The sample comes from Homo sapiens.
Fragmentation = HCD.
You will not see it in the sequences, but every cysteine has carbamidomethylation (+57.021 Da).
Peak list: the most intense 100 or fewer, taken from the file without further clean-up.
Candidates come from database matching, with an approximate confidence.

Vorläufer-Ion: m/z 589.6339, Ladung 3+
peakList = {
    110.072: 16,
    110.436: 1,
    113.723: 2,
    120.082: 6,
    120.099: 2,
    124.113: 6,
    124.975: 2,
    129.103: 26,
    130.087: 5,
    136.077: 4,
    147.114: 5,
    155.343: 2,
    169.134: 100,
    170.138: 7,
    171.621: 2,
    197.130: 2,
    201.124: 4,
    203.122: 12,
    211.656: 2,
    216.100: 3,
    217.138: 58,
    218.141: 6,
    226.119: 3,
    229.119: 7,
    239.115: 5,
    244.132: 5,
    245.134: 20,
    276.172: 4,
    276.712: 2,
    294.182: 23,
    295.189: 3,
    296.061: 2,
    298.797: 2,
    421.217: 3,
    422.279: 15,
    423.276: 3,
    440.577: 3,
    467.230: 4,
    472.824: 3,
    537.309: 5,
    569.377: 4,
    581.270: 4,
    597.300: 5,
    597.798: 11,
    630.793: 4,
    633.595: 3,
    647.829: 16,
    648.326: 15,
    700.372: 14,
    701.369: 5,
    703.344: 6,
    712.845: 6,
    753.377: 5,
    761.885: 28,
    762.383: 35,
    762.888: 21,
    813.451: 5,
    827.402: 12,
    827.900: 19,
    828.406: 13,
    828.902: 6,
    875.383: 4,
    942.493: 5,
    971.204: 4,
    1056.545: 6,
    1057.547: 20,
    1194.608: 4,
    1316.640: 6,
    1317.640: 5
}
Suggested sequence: LMVETHNEIYDKFK [high, 99%]
Modifications: none; Calculated mass: 1765.8709 Da; Precursor error: +5.1 ppm; Bond coverage: 12 of 13; Source protein: Transforming growth factor beta-1 proprotein (TGFB1, P01137); Location: 112-125; Precursor neutral mass: 1765.880 Da; Residues the ladder does not order: V3-E4
Peak identities:
Imm-H: 110.072
Imm-F: 120.082
y1-H2O: 129.103
y1-NH3: 130.087
Imm-Y: 136.077
y1: 147.114
int. VE-CO: 201.124
a2: 217.138
a2 M+1: 218.141
int. VE: 229.119
int. TH: 239.115
int. DK: 244.132
b2: 245.134
y2-H2O: 276.172
y2: 294.182
y3: 422.279
int. VETH: 467.230
y4: 537.309
y9++: 597.300
y10++: 647.829
y10++ M+1: 648.326
y5: 700.372
y5 M+1: 701.369
y11-H2O++: 703.344
y12-NH3++: 753.377
y12++: 761.885
y12++ M+1: 762.383
y12++ M+2: 762.888
y6: 813.451
y13++: 827.402
y13++ M+1: 827.900
y13++ M+2: 828.406
y13++ M+3: 828.902
y7: 942.493
y8: 1056.545